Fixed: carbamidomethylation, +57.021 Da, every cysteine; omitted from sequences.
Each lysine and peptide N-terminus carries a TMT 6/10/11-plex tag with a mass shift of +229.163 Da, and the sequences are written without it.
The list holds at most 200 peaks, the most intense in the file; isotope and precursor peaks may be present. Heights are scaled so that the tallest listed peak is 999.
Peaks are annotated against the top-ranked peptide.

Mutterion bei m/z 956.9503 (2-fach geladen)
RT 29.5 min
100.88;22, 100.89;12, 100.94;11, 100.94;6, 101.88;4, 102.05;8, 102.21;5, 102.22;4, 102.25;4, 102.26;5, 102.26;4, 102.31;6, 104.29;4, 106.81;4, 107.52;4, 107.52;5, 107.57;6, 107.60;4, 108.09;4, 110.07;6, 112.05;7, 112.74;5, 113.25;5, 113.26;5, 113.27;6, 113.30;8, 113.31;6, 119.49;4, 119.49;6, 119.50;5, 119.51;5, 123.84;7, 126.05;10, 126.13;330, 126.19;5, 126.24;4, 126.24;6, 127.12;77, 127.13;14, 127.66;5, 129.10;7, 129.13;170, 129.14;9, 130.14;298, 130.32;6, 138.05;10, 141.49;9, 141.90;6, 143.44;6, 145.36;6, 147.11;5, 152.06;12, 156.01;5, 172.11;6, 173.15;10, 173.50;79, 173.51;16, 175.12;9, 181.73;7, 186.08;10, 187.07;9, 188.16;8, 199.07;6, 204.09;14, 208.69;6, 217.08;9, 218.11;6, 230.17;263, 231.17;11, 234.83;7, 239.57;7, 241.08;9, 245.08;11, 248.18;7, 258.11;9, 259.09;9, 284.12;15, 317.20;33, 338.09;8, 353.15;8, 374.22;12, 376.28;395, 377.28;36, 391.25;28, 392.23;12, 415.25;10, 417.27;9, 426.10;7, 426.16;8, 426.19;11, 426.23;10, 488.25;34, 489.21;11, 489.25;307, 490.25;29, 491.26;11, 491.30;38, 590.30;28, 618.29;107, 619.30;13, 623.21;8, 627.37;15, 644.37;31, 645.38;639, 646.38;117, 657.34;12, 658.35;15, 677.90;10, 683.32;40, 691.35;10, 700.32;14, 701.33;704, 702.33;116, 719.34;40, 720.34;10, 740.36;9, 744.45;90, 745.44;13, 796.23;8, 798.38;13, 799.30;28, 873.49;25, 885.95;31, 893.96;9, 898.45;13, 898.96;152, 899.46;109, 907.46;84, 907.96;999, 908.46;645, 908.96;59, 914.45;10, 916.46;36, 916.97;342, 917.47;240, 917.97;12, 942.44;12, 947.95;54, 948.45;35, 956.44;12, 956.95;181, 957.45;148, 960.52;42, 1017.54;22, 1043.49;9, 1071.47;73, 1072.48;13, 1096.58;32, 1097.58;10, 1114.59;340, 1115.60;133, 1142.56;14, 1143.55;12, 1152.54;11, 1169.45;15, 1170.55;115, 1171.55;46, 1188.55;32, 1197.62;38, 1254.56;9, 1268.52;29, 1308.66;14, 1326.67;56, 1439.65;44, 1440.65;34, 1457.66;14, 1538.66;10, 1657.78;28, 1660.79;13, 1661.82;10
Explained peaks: 376.28 -> y1, 491.30 -> y2, 645.38 -> y4, 744.45 -> y5, 873.49 -> y6, 960.52 -> y7, 1017.54 -> y8, 1114.59 -> y9, 317.20 -> b1, 374.22 -> b2, 489.25 -> b3, 618.29 -> b4, 799.30 -> b5, 1169.45 -> b9, 1268.52 -> b10, 627.37 -> y4-H2O, 1096.58 -> y9-H2O, 1197.62 -> y10-H3PO4, 1326.67 -> y11-H3PO4, 701.33 -> b5-H3PO4, 798.38 -> b6-H3PO4, 942.44 -> b8-H3PO4, 1071.47 -> b9-H3PO4, 1170.55 -> b10-H3PO4, 1439.65 -> b13-H3PO4, 590.30 -> a4, 907.96 -> parent-H3PO4++, 947.95 -> parent-H2O++, 956.95 -> parent++, 199.07 -> int(SE-H2O), 217.08 -> int(SE), 245.08 -> int(DE), 102.05 -> E immonium, 230.17 -> tag ion, 126.13 -> tag reporter, 127.12 -> tag reporter, 127.13 -> tag reporter, 129.13 -> tag reporter, 129.14 -> tag reporter, 130.14 -> tag reporter, 231.17 -> tag ion 13C, 377.28 -> y1 13C, 490.25 -> b3 13C, 619.30 -> b4 13C, 646.38 -> y4 13C, 702.33 -> b5-H3PO4 13C, 745.44 -> y5 13C, 908.46 -> parent-H3PO4++ 13C, 908.96 -> parent-H3PO4++ 13C2, 948.45 -> parent-H2O++ 13C, 957.45 -> parent++ 13C, 1072.48 -> b9-H3PO4 13C, 1097.58 -> y9-H2O 13C, 1115.60 -> y9 13C, 1171.55 -> b10-H3PO4 13C, 1440.65 -> b13-H3PO4 13C
Plausible peptides:
1) SGDET[+79.9663]PGSEVPGDK (99%)
Modifications: phosphorylation on T5 | Monoisotopic mass: 1911.8869 Da | Precursor mass error: -0.4 ppm | Bond coverage: 12 of 13 | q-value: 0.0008 | Precursor neutral mass: 1911.886 Da | Order not fixed by the main ion series: P11-G12

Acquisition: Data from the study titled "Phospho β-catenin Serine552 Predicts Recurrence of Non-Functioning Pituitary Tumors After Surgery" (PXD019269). Origin (species): Homo sapiens. Conditions of this sample: material: pituitary tumour tissue; clinical group: non-functioning pituitary tumour; extract: TiO2 phosphopeptide enrichment; tmt channels: non-invasive/non-recurrent (126), invasive (127, 129), recurrent (130); fraction: bRPLC fraction 2. Digested with trypsin. The instrument in this experiment was LTQ Orbitrap; ions were fragmented by HCD.